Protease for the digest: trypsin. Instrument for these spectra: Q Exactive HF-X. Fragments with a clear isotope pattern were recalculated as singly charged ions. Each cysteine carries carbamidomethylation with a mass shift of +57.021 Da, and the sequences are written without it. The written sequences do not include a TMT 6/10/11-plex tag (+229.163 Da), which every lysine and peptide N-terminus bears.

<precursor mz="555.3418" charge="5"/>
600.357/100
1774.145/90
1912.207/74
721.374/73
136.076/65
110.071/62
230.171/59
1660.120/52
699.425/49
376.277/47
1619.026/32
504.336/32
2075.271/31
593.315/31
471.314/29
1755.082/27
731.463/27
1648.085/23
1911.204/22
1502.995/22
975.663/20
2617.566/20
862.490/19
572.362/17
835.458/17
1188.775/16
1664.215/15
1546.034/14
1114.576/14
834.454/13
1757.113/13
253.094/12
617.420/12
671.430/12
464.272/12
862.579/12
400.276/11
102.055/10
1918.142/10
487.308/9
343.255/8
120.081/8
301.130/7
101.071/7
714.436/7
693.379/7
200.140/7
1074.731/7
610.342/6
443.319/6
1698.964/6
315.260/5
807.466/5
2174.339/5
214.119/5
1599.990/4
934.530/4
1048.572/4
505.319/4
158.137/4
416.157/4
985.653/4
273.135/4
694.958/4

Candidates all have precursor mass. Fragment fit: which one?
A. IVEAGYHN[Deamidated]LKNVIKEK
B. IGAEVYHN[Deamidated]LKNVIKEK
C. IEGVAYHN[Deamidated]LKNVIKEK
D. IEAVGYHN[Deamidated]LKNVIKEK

The answer is B. For the b and y ions, the match counts are 14 for A, 17 for B, 14 for C and 14 for D.

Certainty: 98%
Peaks accounted for:
- 376.28: y1
- 505.32: y2
- 862.58: y3
- 975.66: y4
- 1074.73: y5
- 1188.78: y6
- 1546.03: y7
- 1774.15: y9
- 1911.20: y10
- 343.26: b1
- 400.28: b2
- 471.31: b3
- 600.36: b4
- 699.43: b5
- 862.49: b6
- 1114.58: b8
- 1698.96: b11
- 487.31: y2-H2O
- 1757.11: y9-NH3
- 315.26: a1
- 443.32: a3
- 572.36: a4
- 671.43: a5
- 214.12: int(NV)
- 253.09: int(HN[Deamidated])
- 273.14: int(YH-CO)
- 301.13: int(YH)
- 416.16: int(YHN[Deamidated])
- 102.06: imm(E)
- 110.07: imm(H)
- 136.08: imm(Y)
- 230.17: tag ion